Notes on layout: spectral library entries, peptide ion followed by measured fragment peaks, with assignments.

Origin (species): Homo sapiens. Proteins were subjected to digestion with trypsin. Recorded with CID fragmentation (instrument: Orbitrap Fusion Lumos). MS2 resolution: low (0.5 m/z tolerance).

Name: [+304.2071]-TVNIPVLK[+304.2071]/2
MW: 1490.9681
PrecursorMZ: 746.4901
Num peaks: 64
406.29 8 b1
418.30 14
419.25 6
451.35 36 y1
505.29 8 b2
517.37 8
548.40 15
564.48 22 y2
619.38 23 b3
620.26 7 b3 M+1
646.50 6 y3-NH3
657.78 6
658.22 8
681.59 6
693.13 7
704.53 14 a4
705.49 6
711.23 10
713.79 10
714.30 11
714.75 6
719.88 6
720.31 9
724.96 6
725.46 7
728.38 14
728.87 7
730.43 6
731.44 7
732.47 65 b4
733.42 16 b4 M+1
734.48 6
735.05 7
735.80 6
737.48 18 prec-H2O^2
738.01 40
738.55 11
760.57 80 y4
761.61 11 y4 M+1
873.68 6 y5
928.59 15 b6
974.52 6
975.60 10
987.62 11 y6
1039.13 10
1039.71 7
1041.16 12
1041.72 40 b7
1042.64 7 b7 M+1
1074.68 25
1086.70 9 y7
1187.71 8
1259.77 7
1260.76 7
1262.78 13
1330.84 21
1331.81 100
1332.80 49
1333.74 25
1334.85 37
1335.78 39
1336.78 46
1337.75 35
1338.79 14
Confidence in the match: 0.99

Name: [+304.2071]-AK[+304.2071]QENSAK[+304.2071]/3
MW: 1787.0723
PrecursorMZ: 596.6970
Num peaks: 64
230.19 3
305.28 2 y3^2
376.30 3 b1
404.75 4 b2^2
451.32 9 y1
468.96 9 b3^2
519.37 2
519.87 2
522.33 7 y2
533.36 18 b4^2
533.93 8
534.49 2
564.83 4
567.38 2
578.88 2
581.39 3 b5-H2O^2
581.96 4
584.93 3
585.39 2
590.43 11 b5^2
591.14 36
609.33 4 y3
633.81 5 b6^2
634.42 5
669.28 3
669.84 8
706.89 10 y7^2
707.46 3
723.46 11 y4
733.90 2
742.45 6
742.98 2
771.37 2
778.42 7
779.01 8
779.50 2
779.94 12
780.47 9 a2
805.58 5
805.98 3
806.40 4
806.85 2
807.43 6
807.91 6
808.43 6
813.93 31
814.45 100
814.99 55
815.47 29
815.95 43
816.47 42
816.96 65
817.60 72
820.79 2
828.88 4
829.36 6
829.88 4
830.36 3
830.99 2
831.44 3
831.90 3
852.53 3 y5
980.50 3 y6
1468.80 2
Confidence in the match: 0.99

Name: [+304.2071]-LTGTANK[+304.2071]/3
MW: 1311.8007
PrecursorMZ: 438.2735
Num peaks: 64
175.11 4
194.75 3
274.66 3
283.23 18 y2^2
283.75 7
290.71 2
310.25 3
318.66 10 y3^2
319.30 7
330.19 5
330.70 2
339.24 6 b4^2
358.80 6
365.74 32 b5-H2O^2
366.25 21
366.77 3
367.84 5
369.80 2
374.70 18 b5^2
375.38 11
388.34 7
389.29 2
396.63 2
404.22 2
405.26 2
412.09 2
418.04 18
420.55 3
422.64 6
423.25 17
423.73 8
424.22 2
426.56 55
427.02 60
429.63 4
431.96 2
432.51 100 prec-H2O^3
451.37 30 y1
452.26 8 y1 M+1
548.21 4
565.40 26 y2
566.34 13
576.30 4 b3
577.25 2
579.73 2
580.45 4
602.40 4
603.37 2
659.41 3 b4-H2O
677.41 12 b4
678.36 7 b4 M+1
701.45 5
702.48 4
715.52 6
716.42 7
717.38 3
718.46 4
719.48 6
720.42 6
721.34 6
722.39 2
734.36 2
748.48 10 b5
749.45 8
Confidence in the match: 0.98

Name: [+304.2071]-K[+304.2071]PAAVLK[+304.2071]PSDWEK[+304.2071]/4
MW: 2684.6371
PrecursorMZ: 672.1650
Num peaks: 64
305.27 7
355.36 9
369.24 40 b1^2
369.73 9
388.27 5
418.32 9
451.33 19 y1
453.17 6
488.92 7 b4^2
538.41 12 b5^2
540.67 5
541.05 30 b7^3
541.41 21
580.41 7 y2
594.93 10 b6^2
637.21 5
640.92 100 b10^3
651.08 8
651.59 8
655.64 5
662.96 6
725.45 5
730.97 6
745.91 12 b12^3
749.27 5
749.97 5
766.43 31 y3
767.51 14 y3 M+1
805.98 7 y8^2
806.53 7
811.02 9 b7^2
818.68 8
819.77 15
836.45 5
837.48 8
838.47 5
842.13 34
842.51 72
842.84 61
843.19 40
843.52 42
843.86 37
844.19 41
844.66 54
855.48 6 y9^2
880.53 5
884.50 8
891.57 5
924.58 5
925.60 15
926.43 5
929.00 6
975.07 42 y12^2
975.62 37
976.17 10
1065.54 27 y6
1066.54 12 y6 M+1
1182.78 23
1183.69 21
1184.76 7
1185.84 10
1186.75 14
1187.67 12
1188.73 12 b6
Confidence in the match: 0.99